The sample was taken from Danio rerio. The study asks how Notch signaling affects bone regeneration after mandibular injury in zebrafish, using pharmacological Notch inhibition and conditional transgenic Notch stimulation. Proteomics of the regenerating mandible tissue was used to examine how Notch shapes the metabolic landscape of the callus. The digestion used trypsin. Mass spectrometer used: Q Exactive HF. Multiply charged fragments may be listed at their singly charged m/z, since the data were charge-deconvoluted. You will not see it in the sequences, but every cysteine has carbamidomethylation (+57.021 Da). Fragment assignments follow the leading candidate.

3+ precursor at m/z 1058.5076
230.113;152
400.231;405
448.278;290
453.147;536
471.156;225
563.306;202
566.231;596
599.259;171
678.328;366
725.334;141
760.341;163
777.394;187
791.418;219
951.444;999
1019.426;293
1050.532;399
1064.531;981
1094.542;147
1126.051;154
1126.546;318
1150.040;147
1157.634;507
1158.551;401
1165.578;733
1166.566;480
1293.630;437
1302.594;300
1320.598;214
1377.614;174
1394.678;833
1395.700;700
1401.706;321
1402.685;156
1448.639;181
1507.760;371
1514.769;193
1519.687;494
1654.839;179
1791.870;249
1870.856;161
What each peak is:
* 230.113 = int(TQ)
* 448.278 = y4
* 563.306 = y5
* 599.259 = b5
* 678.328 = y6
* 760.341 = b14²⁺
* 791.418 = y7
* 951.444 = y8
* 1019.426 = b8
* 1064.531 = y9
* 1165.578 = y10
* 1293.630 = y11
* 1302.594 = b11-H2O
* 1320.598 = b11
* 1377.614 = b12
* 1394.678 = y12
* 1448.639 = b13
* 1507.760 = y13
* 1519.687 = b14
* 1654.839 = y14
Putative peptide: GQFHEYQESTIGAAFLTQTLCLDDTTVK
Confidence: very strong
PTMs: only the fixed ones | Formula: C139H213N35O48S | Theoretical neutral mass: 3172.5023 Da | Precursor error: -0.4 ppm | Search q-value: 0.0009 | Source protein: small monomeric GTPase (rab5c, Q7ZVP2) | Residues whose order the peaks leave open: G1-E5, Y6-E8, S9-I11, T25-K28